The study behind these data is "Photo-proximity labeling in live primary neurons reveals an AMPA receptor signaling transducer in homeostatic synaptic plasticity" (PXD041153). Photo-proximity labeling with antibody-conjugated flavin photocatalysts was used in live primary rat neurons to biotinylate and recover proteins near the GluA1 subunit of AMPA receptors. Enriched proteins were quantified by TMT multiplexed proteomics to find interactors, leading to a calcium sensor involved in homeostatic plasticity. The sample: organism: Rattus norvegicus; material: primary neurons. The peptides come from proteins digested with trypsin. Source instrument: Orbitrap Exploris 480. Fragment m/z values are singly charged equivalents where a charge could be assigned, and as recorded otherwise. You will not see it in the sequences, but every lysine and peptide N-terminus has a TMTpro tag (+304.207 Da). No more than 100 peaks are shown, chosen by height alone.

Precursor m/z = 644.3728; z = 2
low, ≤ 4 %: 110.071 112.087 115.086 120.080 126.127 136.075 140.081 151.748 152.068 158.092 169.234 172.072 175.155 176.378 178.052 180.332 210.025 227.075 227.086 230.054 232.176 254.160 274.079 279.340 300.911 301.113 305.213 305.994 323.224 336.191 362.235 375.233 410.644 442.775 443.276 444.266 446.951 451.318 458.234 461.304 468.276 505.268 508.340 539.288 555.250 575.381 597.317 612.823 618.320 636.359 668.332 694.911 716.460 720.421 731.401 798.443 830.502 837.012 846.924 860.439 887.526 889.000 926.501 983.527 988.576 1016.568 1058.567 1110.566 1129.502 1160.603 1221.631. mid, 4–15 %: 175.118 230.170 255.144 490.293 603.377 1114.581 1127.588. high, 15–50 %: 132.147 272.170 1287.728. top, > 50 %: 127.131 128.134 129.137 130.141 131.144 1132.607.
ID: GQILNGEPR - 0.99
Molecular formula: C49[13C]7H95N15[15N]2O17
Explained intensity: 77%
Bonds covered: 8 of 8
Precursor neutral mass: 1286.731 Da
Order taken from the database: none
Ions assigned:
175.118	y1
272.170	y2
458.234	y4
798.443	y7
926.501	y8
362.235	b1
490.293	b2
603.377	b3
716.460	b4
830.502	b5
887.526	b6
1016.568	b7
158.092	y1-NH3
254.160	y2-H2O
255.144	y2-NH3
555.250	y5-NH3
668.332	y6-NH3
575.381	a3
988.576	a7
1287.728	precursor
301.113	int NGE
112.087	immonium R-NH3
305.213	tag ion
126.127	reporter ion
127.131	reporter ion
128.134	reporter ion
129.137	reporter ion
130.141	reporter ion
131.144	reporter ion
132.147	reporter ion